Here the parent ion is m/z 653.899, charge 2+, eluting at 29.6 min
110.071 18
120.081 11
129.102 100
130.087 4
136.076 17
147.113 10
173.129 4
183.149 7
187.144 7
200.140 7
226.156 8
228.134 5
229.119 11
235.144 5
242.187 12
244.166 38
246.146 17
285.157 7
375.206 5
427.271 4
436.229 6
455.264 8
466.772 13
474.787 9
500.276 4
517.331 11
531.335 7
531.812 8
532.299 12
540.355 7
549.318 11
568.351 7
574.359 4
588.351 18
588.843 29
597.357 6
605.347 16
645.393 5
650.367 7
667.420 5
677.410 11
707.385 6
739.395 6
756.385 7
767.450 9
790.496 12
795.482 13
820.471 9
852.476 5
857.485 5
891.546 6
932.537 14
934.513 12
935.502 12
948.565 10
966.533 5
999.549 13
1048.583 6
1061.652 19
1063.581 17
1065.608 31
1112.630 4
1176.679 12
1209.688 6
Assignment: LKGAGIHITGLNL (0.75) or LKGAGIHITGLNI (0.25)
These differ only by I and L, which have the same mass.
Measured neutral mass: 1305.783 Da
Explained peaks (first sequence): imm. H at 110.07 | y2-H2O at 228.13 | y2-NH3 at 229.12 | b2 at 242.19 | y2 at 246.15 | int(GLN) at 285.16 | b5 at 427.27 | b10++ at 474.79 | y5-NH3 at 500.28 | b6 at 540.36 | b12++ at 588.35 | y12-NH3++ at 588.84 | y12++ at 597.36 | b7 at 677.41 | y7 at 767.45 | b8 at 790.50 | b9 at 891.55 | b10 at 948.57 | y11-NH3 at 1048.58 | b11 at 1061.65 | y11 at 1065.61 | y12-NH3 at 1176.68

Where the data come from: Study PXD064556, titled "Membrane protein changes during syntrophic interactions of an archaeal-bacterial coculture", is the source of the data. The study's record names Nitratidesulfovibrio vulgaris str. Hildenborough and Methanococcus maripaludis S2. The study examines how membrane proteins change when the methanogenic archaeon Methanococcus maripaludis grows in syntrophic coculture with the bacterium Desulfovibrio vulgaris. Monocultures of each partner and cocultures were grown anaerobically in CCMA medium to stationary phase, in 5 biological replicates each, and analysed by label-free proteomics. Proteolysis was carried out with trypsin. Data were collected with HCD fragmentation on Orbitrap Exploris 480.